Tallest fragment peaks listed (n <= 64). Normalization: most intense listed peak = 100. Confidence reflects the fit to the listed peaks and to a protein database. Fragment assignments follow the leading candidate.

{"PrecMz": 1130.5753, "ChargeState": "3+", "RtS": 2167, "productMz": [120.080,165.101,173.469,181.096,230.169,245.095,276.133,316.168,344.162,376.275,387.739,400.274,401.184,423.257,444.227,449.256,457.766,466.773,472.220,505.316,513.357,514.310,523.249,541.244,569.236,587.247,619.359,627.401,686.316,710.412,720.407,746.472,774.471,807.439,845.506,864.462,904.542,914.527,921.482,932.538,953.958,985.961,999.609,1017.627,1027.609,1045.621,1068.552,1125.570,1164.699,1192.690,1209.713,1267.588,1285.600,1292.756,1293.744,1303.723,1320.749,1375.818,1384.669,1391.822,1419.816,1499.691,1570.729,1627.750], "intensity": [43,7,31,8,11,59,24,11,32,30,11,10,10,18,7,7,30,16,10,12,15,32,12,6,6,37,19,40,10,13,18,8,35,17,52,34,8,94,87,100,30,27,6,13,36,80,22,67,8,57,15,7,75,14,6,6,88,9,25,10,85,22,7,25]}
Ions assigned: immonium F (120.08) | cleaved tag (230.17) | internal PM[+15.9949] (245.10) | internal FQ (276.13) | internal VPM[+15.9949] (344.16) | y1 (376.28) | b2 (400.27) | internal PM[+15.9949]VG (401.18) | internal QVPM[+15.9949] (472.22) | y2 (505.32) | b3 (513.36) | internal PM[+15.9949]VGAD (587.25) | y3 (619.36) | b4 (627.40) | y4 (720.41) | a5 (746.47) | b5 (774.47) | y5 (807.44) | b6 (845.51) | y6 (864.46) | a7 (904.54) | b7-H2O (914.53) | y7 (921.48) | b7 (932.54) | y17-CH4SO²⁺ (953.96) | y17²⁺ (985.96) | a8 (1017.63) | b8-H2O (1027.61) | b8 (1045.62) | y8 (1068.55) | y9 (1125.57) | a9 (1164.70) | b9 (1192.69) | y10-H2O (1267.59) | y10 (1285.60) | a10 (1292.76) | b10-NH3 (1303.72) | b10 (1320.75) | y11 (1384.67) | a11 (1391.82) | b11 (1419.82) | y12 (1499.69) | y13 (1570.73) | y14 (1627.75)
Potential peptides:
- [+229.1629]-GILNFASIFQVPM[+15.9949]VGADVC[+57.0215]GFGGSTNEK[+229.1629], 99%
Modifications: a TMT 6/10/11-plex tag on the N-terminus, oxidation on M13, carbamidomethylation on C19 and a TMT 6/10/11-plex tag on K28 | Formula: C145[13C]8H239N35[15N]2O45S2 | Mass error: -4.7 ppm | Matched intensity: 85% | Cleavages seen: 24 of 27 | Protein match: Probable alpha/beta-glucosidase agdC (CTHT_0050770, G0SD45) | Position in protein: 634-661 | Organism: Chaetomium thermophilum

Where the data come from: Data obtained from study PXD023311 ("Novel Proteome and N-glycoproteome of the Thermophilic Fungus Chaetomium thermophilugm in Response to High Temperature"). Sample species: Thermochaetoides thermophila. Experimental condition: strain: CGMCC 3.17990; material: mycelium; medium: CCM medium; time: 3 days growth; temperature: 30, 50 and 55 °C mixed in one TMT set; fraction: 8. Digestion: trypsin. MS/MS on Q Exactive Plus, fragmentation by HCD.